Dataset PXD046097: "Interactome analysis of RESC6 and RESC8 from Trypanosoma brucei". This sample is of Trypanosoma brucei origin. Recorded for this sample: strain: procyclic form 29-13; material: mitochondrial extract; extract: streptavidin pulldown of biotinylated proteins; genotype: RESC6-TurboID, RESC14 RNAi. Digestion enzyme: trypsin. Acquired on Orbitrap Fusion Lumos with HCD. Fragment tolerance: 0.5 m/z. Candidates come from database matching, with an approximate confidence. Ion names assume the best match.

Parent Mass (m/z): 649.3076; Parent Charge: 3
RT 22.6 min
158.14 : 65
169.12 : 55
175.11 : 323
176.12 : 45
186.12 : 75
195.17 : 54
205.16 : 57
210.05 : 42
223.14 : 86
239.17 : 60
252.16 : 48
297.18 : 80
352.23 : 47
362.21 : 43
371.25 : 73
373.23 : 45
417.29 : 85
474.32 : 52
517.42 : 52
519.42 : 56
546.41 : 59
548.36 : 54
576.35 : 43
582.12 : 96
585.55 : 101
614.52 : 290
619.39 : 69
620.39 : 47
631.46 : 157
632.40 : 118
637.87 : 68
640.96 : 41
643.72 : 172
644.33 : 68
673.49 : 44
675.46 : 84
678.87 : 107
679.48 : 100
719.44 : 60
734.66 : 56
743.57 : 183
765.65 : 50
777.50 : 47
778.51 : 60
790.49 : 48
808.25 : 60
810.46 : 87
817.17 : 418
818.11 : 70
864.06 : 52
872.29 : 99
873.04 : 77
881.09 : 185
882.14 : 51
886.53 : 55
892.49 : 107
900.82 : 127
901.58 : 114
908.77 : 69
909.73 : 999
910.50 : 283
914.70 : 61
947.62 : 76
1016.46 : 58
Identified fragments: {"169.12": "b2-17", "175.11": "y1", "186.12": "b2", "297.18": "b3-17", "417.29": "y3", "517.42": "y8^2", "546.41": "y4", "614.52": "y10^2", "643.72": "prec-18^3", "675.46": "y5", "678.87": "y11^2", "719.44": "b6", "743.57": "y12^2", "790.49": "y6", "817.17": "y13^2", "881.09": "y14^2", "886.53": "b15^2", "909.73": "y15^2"}
Candidates:
1. KGQFEEGHSRDEELER [very high]
Mods: none
Formula: C80H124N26O31
Precursor mass error: +4.3 ppm
Source protein: Enoyl-CoA hydratase/isomerase domain-containing protein (Tb11.01.1910, Q383R4)
Taxon: Trypanosoma brucei
Residues whose order the peaks leave open: G7-H8, S9-R10, L14-E15